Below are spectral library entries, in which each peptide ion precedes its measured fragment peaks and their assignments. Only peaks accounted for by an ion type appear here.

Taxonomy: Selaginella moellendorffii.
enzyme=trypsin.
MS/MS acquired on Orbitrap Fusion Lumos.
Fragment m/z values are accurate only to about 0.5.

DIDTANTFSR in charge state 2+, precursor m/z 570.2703
344.30 4 b(3)
409.31 4 y(3)
445.31 7 b(4)
446.41 2 b(4) 13C
456.42 6 y(8)(2+)
498.38 7 b(5)-H2O
510.55 7 y(4)
516.45 7 b(5)
561.59 100 parent-H2O(2+)
624.49 14 y(5)
625.45 4 y(5) 13C
630.47 3 b(6)
695.52 14 y(6)
696.50 6 y(6) 13C
731.61 4 b(7)
796.65 13 y(7)
797.65 3 y(7) 13C
878.58 2 b(8)
893.63 2 y(8)-H2O
911.62 42 y(8)
912.63 18 y(8) 13C
Certainty: high, 99%

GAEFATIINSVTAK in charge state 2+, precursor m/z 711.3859
319.35 10 y(3)
405.32 4 b(4)
418.45 8 y(4)
448.34 3 a(5)
476.41 13 b(5)
505.53 8 y(5)
559.48 7 b(6)-H2O
577.49 12 b(6)
578.49 3 b(6) 13C
601.55 6 y(6)-H2O
619.56 38 y(6)
620.55 7 y(6) 13C
662.62 3 a(7)
672.58 53 b(7)-H2O
673.55 14 b(7)-H2O 13C
690.58 34 b(7)
691.60 8 b(7) 13C
702.68 58 parent-H2O(2+)
715.62 4 y(7)-NH3
732.65 100 y(7)
733.62 24 y(7) 13C
785.65 15 b(8)-H2O
786.65 5 b(8)-H2O 13C
803.66 23 b(8)
804.65 7 b(8) 13C
828.73 2 y(8)-NH3
845.70 31 y(8)
846.71 9 y(8) 13C
917.73 8 b(9)
918.79 2 b(9) 13C
929.81 3 y(9)-NH3
946.80 56 y(9)
947.81 18 y(9) 13C
999.83 4 y(10)-H2O
1004.72 9 b(10)
1005.72 4 b(10) 13C
1017.85 23 y(10)
1018.84 6 y(10) 13C
1085.80 11 b(11)-H2O
1103.83 10 b(11)
1104.81 6 b(11) 13C
1164.95 8 y(11)
1165.96 4 y(11) 13C
1204.81 5 b(12)
1205.89 4 b(12) 13C
1257.98 2 b(13)-H2O
Certainty: high, 99%